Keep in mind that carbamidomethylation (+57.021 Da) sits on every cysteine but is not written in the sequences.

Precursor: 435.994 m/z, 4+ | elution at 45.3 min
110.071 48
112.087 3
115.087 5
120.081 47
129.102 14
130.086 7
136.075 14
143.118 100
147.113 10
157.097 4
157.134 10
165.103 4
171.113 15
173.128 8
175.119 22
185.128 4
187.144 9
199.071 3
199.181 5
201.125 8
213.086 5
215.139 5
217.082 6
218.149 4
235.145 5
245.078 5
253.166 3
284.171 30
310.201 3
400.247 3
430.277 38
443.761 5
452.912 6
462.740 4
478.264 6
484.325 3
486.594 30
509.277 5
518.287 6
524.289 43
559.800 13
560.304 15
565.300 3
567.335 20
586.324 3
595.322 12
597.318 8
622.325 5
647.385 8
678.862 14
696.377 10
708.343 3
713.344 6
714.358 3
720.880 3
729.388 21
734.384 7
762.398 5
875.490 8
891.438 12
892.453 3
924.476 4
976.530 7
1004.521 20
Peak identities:
175.12 → y1
430.28 → y4
567.34 → y5
284.17 → y5 2+
696.38 → y6
924.48 → y8
462.74 → y8 2+
622.33 → y10 2+
678.86 → y11 2+
452.91 → y11 3+
729.39 → y12 2+
486.59 → y12 3+
524.29 → y13 3+
171.11 → b2
734.38 → b13 2+
720.88 → y12-NH3 2+
400.25 → b7-H2O 2+
143.12 → a2
129.10 → internal-GV-CO
157.10 → internal-GV
187.14 → internal-LT-CO
215.14 → internal-LT
484.33 → internal-LTIR
110.07 → imm. H
112.09 → imm. R-NH3
136.08 → imm. Y
Putative IDs:
- GLLTIRYPMEHGVVR (very strong, 99%)
Formula: C78H129N23O20S | Calculated monoisotopic mass: 1739.9505 Da | Bonds covered: 10 of 14 | Stretches of unproven order: G1-L2, R6-Y7, P8-M9, G12-V13

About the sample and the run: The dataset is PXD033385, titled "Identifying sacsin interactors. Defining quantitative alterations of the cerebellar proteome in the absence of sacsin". The study's record names Homo sapiens and Mus musculus. Experimental condition: strain: C57BL/6; material: cerebellum; genotype: Sacs knockout; extract: whole tissue lysate (8 M urea); method: Orbitrap Exploris 480. Proteins were cut into peptides with trypsin. Fragment ions were generated by HCD.